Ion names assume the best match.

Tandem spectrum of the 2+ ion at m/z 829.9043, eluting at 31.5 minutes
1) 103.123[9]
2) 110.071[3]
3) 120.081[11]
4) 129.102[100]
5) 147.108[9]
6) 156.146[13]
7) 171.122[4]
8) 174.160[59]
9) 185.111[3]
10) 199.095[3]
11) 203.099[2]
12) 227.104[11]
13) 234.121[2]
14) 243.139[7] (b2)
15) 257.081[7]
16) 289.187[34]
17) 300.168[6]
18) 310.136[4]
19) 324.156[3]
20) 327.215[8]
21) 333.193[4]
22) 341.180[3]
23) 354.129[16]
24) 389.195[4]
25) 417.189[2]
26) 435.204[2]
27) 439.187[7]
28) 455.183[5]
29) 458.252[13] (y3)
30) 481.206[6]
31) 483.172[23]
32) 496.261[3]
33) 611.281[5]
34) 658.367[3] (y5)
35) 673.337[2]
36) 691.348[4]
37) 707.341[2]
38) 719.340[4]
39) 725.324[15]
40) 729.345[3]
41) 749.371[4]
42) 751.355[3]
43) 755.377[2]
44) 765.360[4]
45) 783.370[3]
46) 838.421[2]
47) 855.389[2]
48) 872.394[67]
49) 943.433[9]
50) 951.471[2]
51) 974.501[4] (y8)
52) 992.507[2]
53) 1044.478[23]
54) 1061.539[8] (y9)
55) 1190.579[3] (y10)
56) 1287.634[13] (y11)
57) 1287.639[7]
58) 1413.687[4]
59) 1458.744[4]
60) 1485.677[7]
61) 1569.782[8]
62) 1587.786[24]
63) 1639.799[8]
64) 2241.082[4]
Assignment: LEEPESTSQSIPWR, probable
PTMs: none
Molecular formula: C72H111N19O26
Theoretical neutral mass: 1657.7948 Da
Intensity explained: 8%
Backbone bonds with an ion: 7 of 13
Order not shown by the fragments: L1-E2, T7-Q9, S10-I11, P12-R14

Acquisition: The proteins were cleaved with trypsin.